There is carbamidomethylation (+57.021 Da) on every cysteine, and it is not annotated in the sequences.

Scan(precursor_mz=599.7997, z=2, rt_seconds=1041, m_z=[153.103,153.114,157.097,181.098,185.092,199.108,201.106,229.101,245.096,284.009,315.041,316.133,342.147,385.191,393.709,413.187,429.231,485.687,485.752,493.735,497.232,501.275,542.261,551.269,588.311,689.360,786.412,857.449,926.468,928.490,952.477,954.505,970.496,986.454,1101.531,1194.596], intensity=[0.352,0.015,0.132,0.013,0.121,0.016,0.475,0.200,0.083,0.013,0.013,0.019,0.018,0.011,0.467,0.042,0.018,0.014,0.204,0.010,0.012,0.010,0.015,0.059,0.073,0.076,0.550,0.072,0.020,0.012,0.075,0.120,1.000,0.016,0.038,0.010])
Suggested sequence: PMP[Oxidation]APTSQTPR
Confidence in the match: 55%
Alternatives: PM[Oxidation]PAPTSQTPR (45%)
Localization is not certain.
Source protein: Ly6/PLAUR domain-containing protein 3 (LYPD3, O95274); Position in protein: 271-281; Protein's organism: Homo sapiens; Measured neutral mass: 1197.585 Da
What each peak is (top candidate):
y9: 970.50
y7: 786.41
a2: 201.11
y7++: 393.71
y9++: 485.75
b2: 229.10
internal P[Oxidation]A-CO: 157.10
internal P[Oxidation]A: 185.09
internal MP[Oxidation]: 245.10
y6: 689.36
y5: 588.31
y8: 857.45
y10++: 551.27
b4: 413.19
y10: 1101.53
internal MP[Oxidation]A: 316.13
y8++: 429.23
b3: 342.15
internal PT: 199.11
internal PT-H2O: 181.10
a4: 385.19
y4: 501.28

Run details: Sample source (organism): Homo sapiens. Digestion: trypsin. Note that fragmentation was by HCD.